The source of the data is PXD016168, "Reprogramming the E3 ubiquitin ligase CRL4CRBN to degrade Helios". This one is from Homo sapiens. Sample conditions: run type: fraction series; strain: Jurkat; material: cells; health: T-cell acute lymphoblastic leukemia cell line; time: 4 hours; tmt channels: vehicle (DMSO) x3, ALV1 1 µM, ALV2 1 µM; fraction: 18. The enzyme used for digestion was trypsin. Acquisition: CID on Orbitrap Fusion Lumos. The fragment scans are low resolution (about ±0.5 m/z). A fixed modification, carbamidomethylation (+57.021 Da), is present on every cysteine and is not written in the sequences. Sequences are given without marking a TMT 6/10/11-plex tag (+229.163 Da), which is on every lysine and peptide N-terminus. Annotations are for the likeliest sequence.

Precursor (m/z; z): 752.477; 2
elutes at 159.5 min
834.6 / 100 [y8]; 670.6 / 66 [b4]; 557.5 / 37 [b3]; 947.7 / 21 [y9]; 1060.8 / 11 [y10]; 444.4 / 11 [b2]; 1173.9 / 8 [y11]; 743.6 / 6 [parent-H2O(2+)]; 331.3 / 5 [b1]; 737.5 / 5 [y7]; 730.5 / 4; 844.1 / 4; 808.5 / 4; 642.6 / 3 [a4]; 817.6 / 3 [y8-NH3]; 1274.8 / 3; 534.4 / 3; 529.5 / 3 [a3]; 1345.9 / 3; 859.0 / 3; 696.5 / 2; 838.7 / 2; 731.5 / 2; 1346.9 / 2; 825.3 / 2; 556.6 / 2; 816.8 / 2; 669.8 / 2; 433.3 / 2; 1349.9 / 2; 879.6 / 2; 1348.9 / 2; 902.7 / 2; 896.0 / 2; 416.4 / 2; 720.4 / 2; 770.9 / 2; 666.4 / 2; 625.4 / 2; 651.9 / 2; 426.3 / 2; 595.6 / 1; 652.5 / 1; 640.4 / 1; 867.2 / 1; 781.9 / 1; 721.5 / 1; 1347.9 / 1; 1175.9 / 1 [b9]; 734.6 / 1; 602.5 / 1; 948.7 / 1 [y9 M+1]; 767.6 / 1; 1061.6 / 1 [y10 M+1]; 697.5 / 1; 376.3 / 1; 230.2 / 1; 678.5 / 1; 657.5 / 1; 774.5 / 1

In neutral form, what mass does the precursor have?
1502.939 Da, calculated as (m/z − 1.00728) × 2.

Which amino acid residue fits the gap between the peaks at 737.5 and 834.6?
They sit 97.1 apart, and that matches proline (P) (residue mass 97.1).

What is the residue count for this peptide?
Residue count: 12.

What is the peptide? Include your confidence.
TLLLPPPTLGPR - firm

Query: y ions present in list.
y7, y8, y9, y10 and y11.

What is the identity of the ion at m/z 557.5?
The peak at m/z 557.5 is b3: the first 3 residues (TLL), charge 1+.